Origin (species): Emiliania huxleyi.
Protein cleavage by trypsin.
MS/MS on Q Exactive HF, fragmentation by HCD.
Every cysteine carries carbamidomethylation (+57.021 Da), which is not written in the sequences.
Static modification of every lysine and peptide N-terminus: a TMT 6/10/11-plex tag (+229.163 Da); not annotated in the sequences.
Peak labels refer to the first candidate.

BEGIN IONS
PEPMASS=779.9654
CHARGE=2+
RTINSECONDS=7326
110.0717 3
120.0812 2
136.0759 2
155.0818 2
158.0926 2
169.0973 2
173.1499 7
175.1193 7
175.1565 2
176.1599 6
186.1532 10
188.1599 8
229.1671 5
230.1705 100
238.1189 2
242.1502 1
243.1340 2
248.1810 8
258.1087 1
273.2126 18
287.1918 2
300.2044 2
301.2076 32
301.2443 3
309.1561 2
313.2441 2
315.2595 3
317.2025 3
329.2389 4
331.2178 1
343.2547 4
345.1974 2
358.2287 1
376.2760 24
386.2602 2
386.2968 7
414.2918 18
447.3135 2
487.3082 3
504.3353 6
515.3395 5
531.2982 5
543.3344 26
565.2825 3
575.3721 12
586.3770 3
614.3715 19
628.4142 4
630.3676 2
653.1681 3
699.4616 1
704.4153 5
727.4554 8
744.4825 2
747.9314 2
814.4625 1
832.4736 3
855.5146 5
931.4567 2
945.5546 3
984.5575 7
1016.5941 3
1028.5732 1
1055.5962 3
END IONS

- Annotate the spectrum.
  y1 +K (376.2760), y2 +Q (504.3353), y3 +A (575.3721), y4 +E (704.4153), y5 +Q (832.4736), y6 +L (945.5546), y7 +A (1016.5941), b1 +A (301.2076), b2 +L (414.2918), b3 +E (543.3344), b4 +A (614.3715), b5 +L (727.4554), b6 +Q (855.5146), b7 +E (984.5575), b8 +A (1055.5962), y2-NH3 (487.3082), y5-H2O (814.4625), a1 (273.2126), a2 (386.2968), a3 (515.3395), a4 (586.3770), a5 (699.4616), LQ internal (242.1502), LE internal (243.1340), QE internal (258.1087), whole tag (230.1705)

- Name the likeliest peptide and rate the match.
  ALEALQEAQK
Assignment confidence: 99%

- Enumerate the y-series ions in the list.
  y1, y2, y3, y4, y5, y6 and y7.

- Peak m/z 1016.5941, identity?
  m/z 1016.5941 corresponds to y7, i.e. the last 7 residues (ALQEAQK), charge 1+.

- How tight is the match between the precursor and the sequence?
  Calculated m/z 779.9639 implies an error of +2.0 ppm.